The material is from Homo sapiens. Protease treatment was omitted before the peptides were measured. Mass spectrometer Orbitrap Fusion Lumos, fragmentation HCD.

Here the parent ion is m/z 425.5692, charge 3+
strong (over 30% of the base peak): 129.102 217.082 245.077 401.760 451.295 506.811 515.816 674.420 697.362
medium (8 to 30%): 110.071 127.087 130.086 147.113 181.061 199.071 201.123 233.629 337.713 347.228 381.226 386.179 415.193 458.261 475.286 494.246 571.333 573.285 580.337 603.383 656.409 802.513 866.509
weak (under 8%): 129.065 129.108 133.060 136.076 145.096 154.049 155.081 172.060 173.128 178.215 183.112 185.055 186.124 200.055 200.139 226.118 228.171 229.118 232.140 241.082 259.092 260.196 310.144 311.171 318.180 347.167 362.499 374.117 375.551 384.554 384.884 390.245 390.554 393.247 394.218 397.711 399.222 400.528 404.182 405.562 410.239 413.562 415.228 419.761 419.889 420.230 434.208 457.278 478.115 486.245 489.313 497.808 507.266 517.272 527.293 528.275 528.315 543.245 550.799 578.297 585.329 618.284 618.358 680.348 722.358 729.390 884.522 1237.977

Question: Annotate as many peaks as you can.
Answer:
147.113 → y1 +K
260.196 → y2 +L
347.228 → y3 +S
475.286 → y4 +Q
603.383 → y5 +K
674.420 → y6 +A
337.713 → y6++
802.513 → y7 +K
401.760 → y7++
451.295 → y8++ +V
515.816 → y9++ +E
580.337 → y10++ +E
245.077 → b2 +DE
374.117 → b3 +E
129.102 → y1-H2O
130.086 → y1-NH3
457.278 → y4-H2O
458.261 → y4-NH3
656.409 → y6-H2O
393.247 → y7-NH3++
506.811 → y9-H2O++
571.333 → y10-H2O++
217.082 → a2
419.889 → precursor-NH3+++
173.128 → internal-SL-CO
183.112 → internal-SL-H2O
200.139 → internal-KA
201.123 → internal-SL
228.171 → internal-VK
229.118 → internal-EV
241.082 → internal-EE-H2O
259.092 → internal-EE
415.228 → internal-AKQS

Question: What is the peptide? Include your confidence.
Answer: DEEVKAKQSLK
Probability correct: 99%

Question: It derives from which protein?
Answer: Solute carrier family 2, facilitated glucose transporter member 2 (SLC2A2, P11168), residues 251 to 261.

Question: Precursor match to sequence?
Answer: The error is -1.6 ppm, given a calculated m/z of 425.5699.